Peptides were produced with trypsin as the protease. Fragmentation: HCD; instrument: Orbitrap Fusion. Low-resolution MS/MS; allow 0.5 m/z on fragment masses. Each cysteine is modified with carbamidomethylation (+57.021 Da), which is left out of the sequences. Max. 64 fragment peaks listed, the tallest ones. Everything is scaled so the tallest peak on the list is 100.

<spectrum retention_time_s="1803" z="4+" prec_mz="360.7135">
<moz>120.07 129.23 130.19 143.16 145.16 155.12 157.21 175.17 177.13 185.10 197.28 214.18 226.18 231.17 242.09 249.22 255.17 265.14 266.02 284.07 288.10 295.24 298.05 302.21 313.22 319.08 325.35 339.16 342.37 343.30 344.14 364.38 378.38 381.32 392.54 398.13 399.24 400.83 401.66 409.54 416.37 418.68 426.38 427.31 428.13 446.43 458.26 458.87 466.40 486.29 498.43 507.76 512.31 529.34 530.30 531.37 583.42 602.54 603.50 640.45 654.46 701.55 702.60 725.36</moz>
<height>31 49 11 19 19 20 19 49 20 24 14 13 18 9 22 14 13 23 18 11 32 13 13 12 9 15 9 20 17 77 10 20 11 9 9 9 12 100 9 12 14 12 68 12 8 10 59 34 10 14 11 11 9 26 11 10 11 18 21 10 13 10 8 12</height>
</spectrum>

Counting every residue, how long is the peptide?
The peptide is 13 residues long.

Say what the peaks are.
mz,ion
400.83,y7++
343.30,y6++
426.38,b4+
458.26,y8++
175.17,y1+
529.34,y5+
242.09,b2+
157.21,b3++ or y1-H2O+
295.24,b3-H2O+
427.31,b4+ 13C
378.38,b7++
507.76,y9++
530.30,y5+ 13C
640.45,b6+
313.22,b3+

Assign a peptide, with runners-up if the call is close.
KLALVDDRPGVTR [near certain, 99%]

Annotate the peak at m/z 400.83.
The peak at m/z 400.83 belongs to y7++, i.e. the last 7 residues (DRPGVTR), charge 2+.

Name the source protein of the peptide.
GTPase Der (engA, A0A1S1P018), residues 27 to 39.